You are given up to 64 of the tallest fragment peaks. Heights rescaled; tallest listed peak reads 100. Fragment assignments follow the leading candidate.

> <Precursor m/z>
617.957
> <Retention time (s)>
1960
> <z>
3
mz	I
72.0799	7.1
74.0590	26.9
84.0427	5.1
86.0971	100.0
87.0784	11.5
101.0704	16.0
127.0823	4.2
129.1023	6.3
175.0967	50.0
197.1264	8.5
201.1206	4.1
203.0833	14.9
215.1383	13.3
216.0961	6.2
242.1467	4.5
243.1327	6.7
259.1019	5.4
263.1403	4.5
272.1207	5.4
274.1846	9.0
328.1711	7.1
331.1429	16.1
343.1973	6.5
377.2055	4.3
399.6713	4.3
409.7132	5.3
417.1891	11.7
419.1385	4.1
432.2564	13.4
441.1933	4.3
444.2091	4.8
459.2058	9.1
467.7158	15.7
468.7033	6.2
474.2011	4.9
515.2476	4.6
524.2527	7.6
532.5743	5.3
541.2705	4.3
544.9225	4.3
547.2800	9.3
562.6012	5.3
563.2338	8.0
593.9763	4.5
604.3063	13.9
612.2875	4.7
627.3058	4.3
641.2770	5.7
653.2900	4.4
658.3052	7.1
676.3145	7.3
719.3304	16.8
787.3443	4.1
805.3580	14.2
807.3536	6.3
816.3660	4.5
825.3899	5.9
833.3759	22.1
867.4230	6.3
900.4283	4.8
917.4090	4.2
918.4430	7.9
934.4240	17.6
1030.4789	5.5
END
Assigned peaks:
ion	m/z
y2 +VR	274.1846
y4 +SA	432.2564
y5 +D	547.2800
y6 +G	604.3063
y7 +N[+0.9840]	719.3304
y8 +N	833.3759
y8^2	417.1891
y9 +T	934.4240
y9^2	467.7158
y10^2 +I	524.2527
y15^2	825.3899
b2 +AM	203.0833
b3 +Q	331.1429
b5 +MT	563.2338
b6 +L	676.3145
b7 +E	805.3580
b8 +I	918.4430
y9-NH3	917.4090
y9-NH3^2	459.2058
y10-NH3	1030.4789
y10-H2O^2	515.2476
b6-H2O	658.3052
b7-H2O	787.3443
b8-H2O	900.4283
precursor-NH3^3	612.2875
TL-H2O internal	197.1264
TL internal	215.1383
TN internal	216.0961
LE internal	243.1327
ITNN[+0.9840] internal	444.2091
Imm-V	72.0799
Imm-T	74.0590
Imm-L/I	86.0971
Imm-Q	101.0704
Best hit: AMQMTLEITNN[+0.9840]GDSAVR
Chance of being right: 0.99
Could also be: n/a
Modified residues: deamidation on N11; Intensity explained: 69%; Cleavages seen: 12 of 16; Protein match: Particulate methane monooxygenase, B subunit (pmoB, G4SZ64); Precursor neutral mass: 1850.849 Da; Order taken from the database: A1-M2, M4-T5, S14-A15, V16-R17

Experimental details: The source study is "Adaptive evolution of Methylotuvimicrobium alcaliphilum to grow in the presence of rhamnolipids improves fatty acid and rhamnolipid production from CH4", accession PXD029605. Sample organism: Methylotuvimicrobium alcaliphilum 20Z. The study asks how a Methylotuvimicrobium alcaliphilum strain adapted by laboratory evolution to tolerate rhamnolipids differs from its parent when grown on methane without rhamnolipids. The wild-type and adapted (DASS) strains were grown in triplicate in Pi medium under methane–air, and cells were harvested at 24 and 48 h for whole-proteome analysis. Proteomic results were combined with metabolite and fatty acid measurements. Batch cultures in 10 ml Pi medium (3% NaCl) under methane:air at 30°C; cells harvested at 24 and 48 h, stored at −80°C; whole-proteome digestion and LC-MS/MS per published protocol; label-free NSAF quantification. Recorded for this sample: material: cells; medium: Pi medium with methane. Digestion enzyme: trypsin. What were the spectra measured on? 6550 iFunnel Q-TOF LC/MS.